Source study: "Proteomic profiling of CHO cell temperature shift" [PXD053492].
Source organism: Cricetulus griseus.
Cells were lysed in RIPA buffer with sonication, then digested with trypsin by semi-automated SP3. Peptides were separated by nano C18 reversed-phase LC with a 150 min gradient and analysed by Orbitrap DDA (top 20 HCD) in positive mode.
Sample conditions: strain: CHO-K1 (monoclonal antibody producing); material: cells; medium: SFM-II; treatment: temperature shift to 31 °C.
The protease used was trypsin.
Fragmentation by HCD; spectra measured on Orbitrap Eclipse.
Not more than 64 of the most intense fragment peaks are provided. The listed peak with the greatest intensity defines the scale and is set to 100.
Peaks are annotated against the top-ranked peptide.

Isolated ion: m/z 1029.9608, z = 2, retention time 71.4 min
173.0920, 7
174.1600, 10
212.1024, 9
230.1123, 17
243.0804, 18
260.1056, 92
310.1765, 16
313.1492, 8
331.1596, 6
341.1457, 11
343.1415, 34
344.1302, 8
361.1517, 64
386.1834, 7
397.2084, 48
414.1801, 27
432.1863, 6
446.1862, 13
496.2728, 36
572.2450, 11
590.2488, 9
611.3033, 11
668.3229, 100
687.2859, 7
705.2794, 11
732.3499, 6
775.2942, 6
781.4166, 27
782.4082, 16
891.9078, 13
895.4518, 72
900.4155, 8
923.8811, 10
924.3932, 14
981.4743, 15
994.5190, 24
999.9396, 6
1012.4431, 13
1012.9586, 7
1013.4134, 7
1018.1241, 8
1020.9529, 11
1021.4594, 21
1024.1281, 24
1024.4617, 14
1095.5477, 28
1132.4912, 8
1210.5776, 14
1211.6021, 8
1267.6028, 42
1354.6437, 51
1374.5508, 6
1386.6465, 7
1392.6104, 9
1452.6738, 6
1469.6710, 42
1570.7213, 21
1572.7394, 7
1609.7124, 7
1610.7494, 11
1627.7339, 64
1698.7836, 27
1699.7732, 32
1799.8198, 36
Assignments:
m/z 310.1765: y(2) +YK
m/z 397.2084: y(3) +S
m/z 496.2728: y(4) +V
m/z 611.3033: y(5) +D
m/z 668.3229: y(6) +G
m/z 781.4166: y(7) +I
m/z 895.4518: y(8) +N
m/z 994.5190: y(9) +V
m/z 1095.5477: y(10) +T
m/z 1210.5776: y(11) +D
m/z 1267.6028: y(12) +G
m/z 1354.6437: y(13) +S
m/z 1469.6710: y(14) +D
m/z 1570.7213: y(15) +T
m/z 1627.7339: y(16) +G
m/z 1698.7836: y(17) +A
m/z 1799.8198: y(18) +T
m/z 900.4155: y(18)^2+
m/z 260.1056: b(2) +MQ
m/z 361.1517: b(3) +T
m/z 432.1863: b(4) +A
m/z 590.2488: b(6) +GT
m/z 705.2794: b(7) +D
m/z 1452.6738: y(14)-NH3
m/z 1609.7124: y(16)-H2O
m/z 891.9078: y(18)-NH3^2+
m/z 243.0804: b(2)-NH3
m/z 343.1415: b(3)-H2O
m/z 344.1302: b(3)-NH3
m/z 414.1801: b(4)-H2O
m/z 572.2450: b(6)-H2O
m/z 687.2859: b(7)-H2O
m/z 775.2942: b(8)-NH3
m/z 1020.9529: parent-H2O^2+
m/z 1021.4594: parent-NH3^2+
m/z 173.0920: internal TA
m/z 212.1024: internal QT-H2O
m/z 230.1123: internal QT
m/z 331.1596: internal TAGT
m/z 1699.7732: y(17) M+1
Leading candidate: MQTAGTDSGDTVNIGDVSYK (almost certain, 99%)
Modified residues: none; Error: -6.9 ppm; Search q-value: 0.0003; Source protein: von Willebrand factor A domain-containing protein 8 (Vwa8, G3HGT4); Precursor neutral mass: 2057.907 Da; Specificity: one end was not made by the enzyme; Residues the ladder does not order: M1-Q2, Y19-K20